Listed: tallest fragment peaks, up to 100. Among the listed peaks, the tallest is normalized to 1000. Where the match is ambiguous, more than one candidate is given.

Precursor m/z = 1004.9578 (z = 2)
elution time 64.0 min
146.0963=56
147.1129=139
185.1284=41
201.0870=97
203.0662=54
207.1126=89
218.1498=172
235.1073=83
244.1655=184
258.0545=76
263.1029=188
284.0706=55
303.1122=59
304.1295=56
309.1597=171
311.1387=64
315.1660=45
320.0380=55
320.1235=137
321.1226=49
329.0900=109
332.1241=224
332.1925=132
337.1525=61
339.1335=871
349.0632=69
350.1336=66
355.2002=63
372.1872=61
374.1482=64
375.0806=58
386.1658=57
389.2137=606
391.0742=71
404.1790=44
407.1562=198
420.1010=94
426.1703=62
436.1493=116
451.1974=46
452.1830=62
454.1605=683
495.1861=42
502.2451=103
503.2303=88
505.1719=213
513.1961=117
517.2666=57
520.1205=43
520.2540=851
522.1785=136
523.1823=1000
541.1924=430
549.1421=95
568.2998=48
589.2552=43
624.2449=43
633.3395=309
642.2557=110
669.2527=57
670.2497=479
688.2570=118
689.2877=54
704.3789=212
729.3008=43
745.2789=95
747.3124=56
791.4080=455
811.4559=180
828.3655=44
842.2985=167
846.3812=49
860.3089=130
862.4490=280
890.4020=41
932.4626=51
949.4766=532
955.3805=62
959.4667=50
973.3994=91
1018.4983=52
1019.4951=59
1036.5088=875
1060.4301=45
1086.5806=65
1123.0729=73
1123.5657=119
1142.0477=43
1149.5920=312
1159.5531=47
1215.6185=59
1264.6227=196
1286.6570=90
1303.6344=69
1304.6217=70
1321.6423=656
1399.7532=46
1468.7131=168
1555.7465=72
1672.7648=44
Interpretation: (fo)-YFDSFGDLSSASAIMGNAK
Probability correct: 0.85
Alternatives: something else (prob. 0.15)
Error: +6.3 ppm; Intensity explained: 77%; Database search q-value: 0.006; Precursor neutral mass: 2007.901 Da; Order taken from the database: Y1-F2
Matched peaks: 147.1129 is y1 | 185.1284 is internal AI | 203.0662 is internal DS | 207.1126 is internal SF-CO | 218.1498 is y2 | 235.1073 is internal SF | 263.1029 is internal FD | 303.1122 is internal MGN | 311.1387 is a2 | 315.1660 is y3-NH3 | 320.1235 is internal FGD | 321.1226 is b2-H2O | 332.1241 is internal FDS-H2O | 332.1925 is y3 | 339.1335 is b2 | 350.1336 is internal FDS | 372.1872 is y4-NH3 | 374.1482 is internal MGNA | 389.2137 is y4 | 407.1562 is internal DSFG | 426.1703 is a3 | 436.1493 is b3-H2O | 454.1605 is b3 | 503.2303 is y5-NH3 | 513.1961 is a4 | 520.2540 is y5 | 523.1823 is b4-H2O | 541.1924 is b4 | 633.3395 is y6 | 670.2497 is b5-H2O | 688.2570 is b5 | 704.3789 is y7 | 745.2789 is b6 | 791.4080 is y8 | 842.2985 is b7-H2O | 860.3089 is b7 | 862.4490 is y9 | 949.4766 is y10 | 955.3805 is b8-H2O | 973.3994 is b8 | 1018.4983 is y11-H2O | 1019.4951 is y11-H2O isotope | 1036.5088 is y11 | 1060.4301 is b9 | 1149.5920 is y12 | 1264.6227 is y13 | 1303.6344 is y14-H2O | 1304.6217 is y14-NH3 | 1321.6423 is y14 | 1468.7131 is y15 | 1555.7465 is y16

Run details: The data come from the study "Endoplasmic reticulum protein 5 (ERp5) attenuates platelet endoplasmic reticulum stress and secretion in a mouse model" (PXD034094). Sample source (organism): Mus musculus. Experimental condition: genotype: wild type; material: platelet releasate; treatment: thrombin 0.5 U/ml; time: 5 min; sex: male. Proteins were cut into peptides with trypsin. Spectra from Q Exactive HF, fragmentation method HCD.